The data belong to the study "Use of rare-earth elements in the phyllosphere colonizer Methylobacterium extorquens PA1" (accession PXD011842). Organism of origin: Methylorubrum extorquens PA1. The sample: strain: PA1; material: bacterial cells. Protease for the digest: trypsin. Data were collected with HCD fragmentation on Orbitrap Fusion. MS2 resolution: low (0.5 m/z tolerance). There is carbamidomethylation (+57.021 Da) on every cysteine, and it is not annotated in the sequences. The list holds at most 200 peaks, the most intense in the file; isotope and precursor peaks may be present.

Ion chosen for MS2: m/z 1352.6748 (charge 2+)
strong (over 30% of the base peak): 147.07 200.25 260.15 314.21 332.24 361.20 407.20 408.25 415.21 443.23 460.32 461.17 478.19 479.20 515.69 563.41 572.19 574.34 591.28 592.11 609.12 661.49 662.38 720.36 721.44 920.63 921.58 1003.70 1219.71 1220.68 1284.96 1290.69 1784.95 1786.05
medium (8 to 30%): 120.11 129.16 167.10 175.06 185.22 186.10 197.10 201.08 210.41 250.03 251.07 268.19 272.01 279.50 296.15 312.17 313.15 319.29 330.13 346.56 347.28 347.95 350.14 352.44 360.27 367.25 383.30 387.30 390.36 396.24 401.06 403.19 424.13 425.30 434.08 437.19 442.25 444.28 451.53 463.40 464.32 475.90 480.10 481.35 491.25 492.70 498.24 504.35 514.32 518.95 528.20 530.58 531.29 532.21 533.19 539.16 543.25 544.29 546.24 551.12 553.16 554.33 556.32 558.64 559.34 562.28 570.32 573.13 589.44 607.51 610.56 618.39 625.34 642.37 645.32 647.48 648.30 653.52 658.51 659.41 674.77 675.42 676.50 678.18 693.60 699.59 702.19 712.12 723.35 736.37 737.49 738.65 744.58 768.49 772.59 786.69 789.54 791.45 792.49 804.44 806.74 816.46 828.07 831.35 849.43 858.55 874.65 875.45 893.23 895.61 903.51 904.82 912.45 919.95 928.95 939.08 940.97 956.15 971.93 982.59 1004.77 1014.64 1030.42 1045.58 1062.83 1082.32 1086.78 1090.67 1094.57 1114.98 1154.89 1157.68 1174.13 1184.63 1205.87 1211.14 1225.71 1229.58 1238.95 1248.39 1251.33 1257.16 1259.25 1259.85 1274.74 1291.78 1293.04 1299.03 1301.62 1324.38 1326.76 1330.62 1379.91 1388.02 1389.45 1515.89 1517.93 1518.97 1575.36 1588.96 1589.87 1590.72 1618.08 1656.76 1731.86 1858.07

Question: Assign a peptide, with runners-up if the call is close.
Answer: FMQALEEAPVAQVASEEAEDVVTLK
How sure: 0.99

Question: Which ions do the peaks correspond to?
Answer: 147.07 (y1); 260.15 (y2); 361.20 (y3); 460.32 (y4); 559.34 (y5); 1003.70 (y9); 1219.71 (y11); 1290.69 (y12); 1588.96 (y15); 1784.95 (y17); 407.20 (b3); 478.19 (b4); 591.28 (b5); 720.36 (b6); 849.43 (b7); 461.17 (b4-NH3); 574.34 (b5-NH3); 831.35 (b7-H2O); 251.07 (a2); 408.25 (b3 isotope); 1004.77 (y9 isotope); 1291.78 (y12 isotope)

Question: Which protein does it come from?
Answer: Fructose-1,6-bisphosphatase class 1 (fbp, A9W1C8), residues 77 to 101.

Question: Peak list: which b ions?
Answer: b3, b4, b5, b6 and b7.

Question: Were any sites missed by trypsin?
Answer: There are none.